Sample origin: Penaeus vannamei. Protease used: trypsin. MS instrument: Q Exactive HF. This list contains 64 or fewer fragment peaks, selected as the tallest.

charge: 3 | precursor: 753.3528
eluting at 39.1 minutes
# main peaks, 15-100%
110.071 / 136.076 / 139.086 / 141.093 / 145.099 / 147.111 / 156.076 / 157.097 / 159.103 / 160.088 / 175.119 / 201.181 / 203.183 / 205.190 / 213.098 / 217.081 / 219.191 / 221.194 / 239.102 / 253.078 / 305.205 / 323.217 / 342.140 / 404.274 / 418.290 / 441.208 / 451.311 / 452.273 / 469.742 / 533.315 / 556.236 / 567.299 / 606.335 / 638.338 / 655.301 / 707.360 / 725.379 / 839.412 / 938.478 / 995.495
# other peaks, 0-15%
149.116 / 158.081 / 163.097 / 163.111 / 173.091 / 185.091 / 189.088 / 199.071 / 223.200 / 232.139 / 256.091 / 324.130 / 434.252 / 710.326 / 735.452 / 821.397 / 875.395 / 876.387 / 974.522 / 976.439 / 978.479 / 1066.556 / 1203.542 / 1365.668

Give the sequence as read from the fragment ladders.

The precursor m/z of 753.3528 at charge 3+ translates to a neutral mass of 2257.037 Da.

y series, reading in from the C-terminus, initial value water plus a proton (19.018):
y2 213.098: +194.080 = a gap that could be G + H
y3 342.140: +129.042 = E
y4 441.208: +99.068 = V
y5 556.236: +115.028 = D
y6 655.301: +99.065 = V
y8 875.395: +220.094 = a gap that could be G + Y
y9 976.439: +101.044 = T
Subtracting the last y ion from MH+: 1281.60 = residues left unassigned

Beginning at a proton (1.007), read the b ions from the N-terminus:
b1 452.273: +451.266 = F with the terminal +304.21
b2 567.299: +115.026 = D
b3 638.338: +71.039 = A
b4 725.379: +87.041 = S
b5 839.412: +114.033 = N
b6 938.478: +99.066 = V
b7 995.495: +57.017 = G

Across the two ladders, b 995.495 to the complement of y 976.439: 287.12 = a gap that could be T + W

Combined: (itraq8)-FDASNVG<gap 287.12>T<gap 220.094>VDVE<gap 194.080>. These steps give only the mass of each gap.

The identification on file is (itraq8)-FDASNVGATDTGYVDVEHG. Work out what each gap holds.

287.12 = ATD (calculated 287.112)
220.094 = GY (calculated 220.085)
194.080 = HG (calculated 194.080)
Total: 2257.044 Da calculated, 2257.037 Da from the precursor.

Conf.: 99%
Peak annotations: 839.412: b5, 110.071: imm(H), 213.098: y2, 567.299: b2, 638.338: b3, 136.076: imm(Y), 707.360: b4-H2O, 725.379: b4, 452.273: b1, 556.236: y5, 938.478: b6, 655.301: y6, 342.140: y3, 157.097: internal VG, 995.495: b7, 217.081: internal TD, 441.208: y4, 976.439: y9, 875.395: y8, 324.130: y3-H2O, 978.479: b7-NH3, 821.397: b5-H2O, 1066.556: b8, 1365.668: b11-H2O, 710.326: y14++, 189.088: internal TD-CO, 199.071: internal TD-H2O, 173.091: internal AT